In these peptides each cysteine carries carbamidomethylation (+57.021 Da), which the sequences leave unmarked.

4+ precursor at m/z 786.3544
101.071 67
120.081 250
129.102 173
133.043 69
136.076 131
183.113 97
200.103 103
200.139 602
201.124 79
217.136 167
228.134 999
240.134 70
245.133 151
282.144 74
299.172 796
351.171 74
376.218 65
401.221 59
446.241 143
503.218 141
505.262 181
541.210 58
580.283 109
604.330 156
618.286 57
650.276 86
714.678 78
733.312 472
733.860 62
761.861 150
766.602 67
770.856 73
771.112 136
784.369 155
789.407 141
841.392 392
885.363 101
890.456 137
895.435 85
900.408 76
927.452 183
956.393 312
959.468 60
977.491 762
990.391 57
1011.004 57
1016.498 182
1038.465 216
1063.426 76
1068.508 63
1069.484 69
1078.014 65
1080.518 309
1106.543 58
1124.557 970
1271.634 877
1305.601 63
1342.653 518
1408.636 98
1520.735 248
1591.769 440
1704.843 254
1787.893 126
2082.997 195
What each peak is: 351.17 y3 +M[+15.9949]GK, 650.28 y6 +PSD, 1520.74 y13, 1591.77 y14 +A, 1704.84 y15 +L, 618.29 b5, 733.31 b6 +D, 990.39 b8 +PC, 129.10 y1-H2O, 1787.89 y16-CH4SO, 1068.51 y19-NH3^2+, 133.04 C(cam) immonium, 136.08 Y immonium
Top candidate: KSCLEDPCATEM[+15.9949]LAIDLTHYKPSDM[+15.9949]GK (high, 90%)
Modified residues: oxidation on M12 and oxidation on M25
Calculated mass: 3141.4127 Da
Precursor error: -7.7 ppm
Explained intensity: 17%
Backbone bonds with an ion: 8 of 26
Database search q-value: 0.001
Source protein: GH20441p (Dmel\CG4691, Q9V3K5)
Location: 99-125
Probably mixed in: NLAFFSTNAVEGTAK (2+), giving 228.13 b2, 299.17 b3, 376.22 y4, 505.26 y5, 604.33 y6, 789.41 y8, 890.46 y9, 1124.56 y11, 1342.65 y13

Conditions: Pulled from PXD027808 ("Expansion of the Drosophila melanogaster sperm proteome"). Sample source (organism): Drosophila melanogaster. Sample conditions: strain: w1118; material: sperm from seminal vesicles; time: 7 days old; medium: cornmeal medium. Proteins were subjected to digestion with trypsin. Data were collected on Q Exactive.